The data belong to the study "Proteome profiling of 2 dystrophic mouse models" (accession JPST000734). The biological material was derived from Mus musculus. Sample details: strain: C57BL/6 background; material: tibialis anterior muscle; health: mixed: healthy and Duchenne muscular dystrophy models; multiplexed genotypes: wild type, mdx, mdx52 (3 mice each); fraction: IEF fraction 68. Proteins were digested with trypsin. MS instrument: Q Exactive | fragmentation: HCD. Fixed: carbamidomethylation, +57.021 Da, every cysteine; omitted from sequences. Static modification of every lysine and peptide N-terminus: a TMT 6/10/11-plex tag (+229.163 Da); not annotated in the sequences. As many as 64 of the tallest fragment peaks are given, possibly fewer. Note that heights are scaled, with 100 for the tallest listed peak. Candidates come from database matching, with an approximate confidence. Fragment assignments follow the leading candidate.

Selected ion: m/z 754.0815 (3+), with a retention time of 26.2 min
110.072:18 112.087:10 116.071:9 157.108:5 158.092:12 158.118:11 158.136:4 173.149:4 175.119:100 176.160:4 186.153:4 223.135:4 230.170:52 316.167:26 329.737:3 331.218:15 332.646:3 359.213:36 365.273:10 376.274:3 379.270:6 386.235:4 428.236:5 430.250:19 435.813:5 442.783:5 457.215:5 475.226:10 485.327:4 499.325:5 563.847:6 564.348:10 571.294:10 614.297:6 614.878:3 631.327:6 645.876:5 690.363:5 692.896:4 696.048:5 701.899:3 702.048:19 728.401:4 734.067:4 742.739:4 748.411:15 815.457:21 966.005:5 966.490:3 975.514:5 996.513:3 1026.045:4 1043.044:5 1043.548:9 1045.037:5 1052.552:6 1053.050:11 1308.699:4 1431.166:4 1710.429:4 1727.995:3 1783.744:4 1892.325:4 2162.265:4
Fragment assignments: 175.12 y1 +R, 331.22 y2 +R, 223.14 y3++ +N, 631.33 y5 +GE, 316.17 y5++, 359.21 b1 +E, 430.25 b2 +A, 442.78 b4++ +PK, 499.33 b5++ +I, 563.85 b6++ +E, 815.46 b11++, 157.11 y1-H2O, 158.09 y1-NH3, 428.24 y3-NH3, 614.30 y5-NH3, 692.90 b9-NH3++, 748.41 p-NH3+++, 457.22 GENR internal, 112.09 immonium R-NH3, 230.17 intact tag
Sequences that fit: {"EAPKIETSSLDGENRR": "confident"}
Chemical formula: C89[13C]8H164N26[15N]2O33
Calculated monoisotopic mass: 2259.2225 Da
Precursor error: +0.1 ppm
Explained intensity: 58%
Cleavages seen: 9 of 15
Measured neutral mass: 2259.223 Da
Residues whose order the peaks leave open: P3-K4, T7-D11, G12-E13